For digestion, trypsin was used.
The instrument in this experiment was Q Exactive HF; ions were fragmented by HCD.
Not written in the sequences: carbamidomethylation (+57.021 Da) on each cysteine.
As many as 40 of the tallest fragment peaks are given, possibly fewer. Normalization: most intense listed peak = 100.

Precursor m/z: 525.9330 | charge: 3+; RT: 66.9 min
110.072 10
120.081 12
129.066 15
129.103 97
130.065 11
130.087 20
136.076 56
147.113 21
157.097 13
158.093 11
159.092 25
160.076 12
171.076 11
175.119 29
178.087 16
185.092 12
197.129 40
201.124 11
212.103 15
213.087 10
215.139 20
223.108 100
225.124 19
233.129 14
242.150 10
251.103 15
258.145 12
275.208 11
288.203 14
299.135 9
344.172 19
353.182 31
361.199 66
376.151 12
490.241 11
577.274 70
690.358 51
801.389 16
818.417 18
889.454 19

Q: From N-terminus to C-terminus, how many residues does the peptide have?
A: Residues: 13.

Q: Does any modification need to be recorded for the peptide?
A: None.

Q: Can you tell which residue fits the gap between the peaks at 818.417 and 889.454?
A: The difference is 71.037, which corresponds to alanine (A), residue mass 71.037.

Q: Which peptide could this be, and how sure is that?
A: ELQSTQAQLSEWR
Estimated probability: 99%

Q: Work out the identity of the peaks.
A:
y1-NH3: 158.09
immonium W: 159.09
y1: 175.12
int(LS): 201.12
a2: 215.14
b2-H2O: 225.12
int(LQ): 242.15
y2-NH3: 344.17
b3-H2O: 353.18
y2: 361.20
y3: 490.24
y4: 577.27
y5: 690.36
y6-NH3: 801.39
y6: 818.42
y7: 889.45

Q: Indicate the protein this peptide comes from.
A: Myosin-14 (Myh14, Q6URW6), residues 1386 to 1398.

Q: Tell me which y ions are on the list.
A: y1, y2, y3, y4, y5, y6 and y7.

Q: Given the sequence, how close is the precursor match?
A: Calculated m/z: 525.9302; error: +5.3 ppm.